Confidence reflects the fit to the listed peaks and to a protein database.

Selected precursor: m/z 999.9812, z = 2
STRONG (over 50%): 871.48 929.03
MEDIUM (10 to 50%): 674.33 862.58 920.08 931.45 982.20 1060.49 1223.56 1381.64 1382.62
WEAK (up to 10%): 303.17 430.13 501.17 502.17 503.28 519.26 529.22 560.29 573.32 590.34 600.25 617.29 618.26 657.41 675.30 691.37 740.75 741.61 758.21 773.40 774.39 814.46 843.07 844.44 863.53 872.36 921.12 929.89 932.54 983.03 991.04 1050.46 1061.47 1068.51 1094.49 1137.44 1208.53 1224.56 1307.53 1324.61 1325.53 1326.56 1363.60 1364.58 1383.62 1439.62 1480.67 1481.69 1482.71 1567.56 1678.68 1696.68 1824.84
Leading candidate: KDSIAC[+57.0215]TYSNKNDVDLR
ID confidence: 90%
Molecular formula: C82H135N25O31S | Error: +0.1 ppm | Intensity explained: 17% | Bond coverage: 5 of 16 | Organism: Homo sapiens
Ions assigned:
  617.29 y5
  1060.49 y9
  1223.56 y10 +Y
  1324.61 y11 +T
  1824.84 b16
  600.25 y5-17
  1307.53 y11-17
  657.41 b6-18
  758.21 b7-18
  1364.58 b12-18
  1480.67 b13-17
  303.17 a3
  991.04 precursor-18^2+
  1061.47 y9 iso1
  1224.56 y10 iso1
  1325.53 y11 iso1
  1481.69 b13-17 iso1

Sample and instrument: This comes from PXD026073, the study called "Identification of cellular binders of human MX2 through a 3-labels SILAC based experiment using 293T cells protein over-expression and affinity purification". Taxonomy: Homo sapiens. Sample details: strain: 293T; material: cell lysate; extract: streptavidin affinity purification. The protease here was trypsin. Tandem mass spectra were obtained on LTQ Orbitrap Velos. Fragments were measured at unit resolution, so match them within 0.5 m/z.